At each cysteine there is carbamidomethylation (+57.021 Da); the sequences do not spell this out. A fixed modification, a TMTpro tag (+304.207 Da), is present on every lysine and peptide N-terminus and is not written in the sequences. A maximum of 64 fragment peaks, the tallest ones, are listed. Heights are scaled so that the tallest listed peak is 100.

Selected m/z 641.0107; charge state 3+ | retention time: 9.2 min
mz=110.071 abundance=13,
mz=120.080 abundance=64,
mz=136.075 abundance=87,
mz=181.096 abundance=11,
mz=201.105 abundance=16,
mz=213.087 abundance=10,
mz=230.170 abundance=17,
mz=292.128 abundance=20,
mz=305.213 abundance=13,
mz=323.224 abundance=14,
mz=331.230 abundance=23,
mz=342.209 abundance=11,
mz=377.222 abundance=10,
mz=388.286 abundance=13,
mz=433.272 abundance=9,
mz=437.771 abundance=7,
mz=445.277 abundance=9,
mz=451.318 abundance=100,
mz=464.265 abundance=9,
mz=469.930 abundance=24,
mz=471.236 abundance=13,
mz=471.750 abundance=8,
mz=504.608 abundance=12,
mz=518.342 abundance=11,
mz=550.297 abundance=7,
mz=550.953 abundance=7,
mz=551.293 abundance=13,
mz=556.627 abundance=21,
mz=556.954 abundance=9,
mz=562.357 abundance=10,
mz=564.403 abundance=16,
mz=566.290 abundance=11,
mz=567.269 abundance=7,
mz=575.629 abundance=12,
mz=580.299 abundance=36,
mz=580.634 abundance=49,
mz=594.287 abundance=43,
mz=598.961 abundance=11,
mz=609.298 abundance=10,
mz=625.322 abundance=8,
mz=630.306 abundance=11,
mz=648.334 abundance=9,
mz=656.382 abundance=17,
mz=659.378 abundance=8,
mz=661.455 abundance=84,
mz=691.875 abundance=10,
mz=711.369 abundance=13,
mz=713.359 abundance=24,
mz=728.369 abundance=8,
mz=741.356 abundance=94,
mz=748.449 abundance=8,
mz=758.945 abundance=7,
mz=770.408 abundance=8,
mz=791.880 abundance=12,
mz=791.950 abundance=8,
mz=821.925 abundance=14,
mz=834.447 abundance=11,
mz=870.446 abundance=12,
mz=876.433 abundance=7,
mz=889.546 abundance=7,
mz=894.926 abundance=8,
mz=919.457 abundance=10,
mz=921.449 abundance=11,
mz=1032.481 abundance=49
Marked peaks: {"y1": 451.318, "y2": 564.403, "y3": 661.455, "y3^2+": 331.230, "y5": 889.546, "y5^2+": 445.277, "b2": 594.287, "b3": 741.356, "b5": 1032.481, "a2": 566.290, "a3": 713.359, "int. YQ": 292.128, "immonium F": 120.080, "immonium Y": 136.075, "cleaved tag": 305.213}
First choice: ECFYQPMPLK
Confidence: 0.99
Mods: only the fixed ones
Chemical formula: C76[13C]14H139N15[15N]4O22S2
Share of listed intensity explained: 52%
Backbone bonds with an ion: 6 of 9
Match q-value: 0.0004
Taxon: Homo sapiens
Neutral mass: 1920.010 Da
Order not shown by the fragments: E1-C2, Y4-Q5, P6-M7

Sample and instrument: Sample: Homo sapiens. Sample conditions: run type: fraction series; material: spinal cord tissue; extract: high-pH reversed-phase peptide fraction; fraction: 05. The digestion used trypsin. Mass spectrometer: Orbitrap Astral. Fragmentation method: HCD.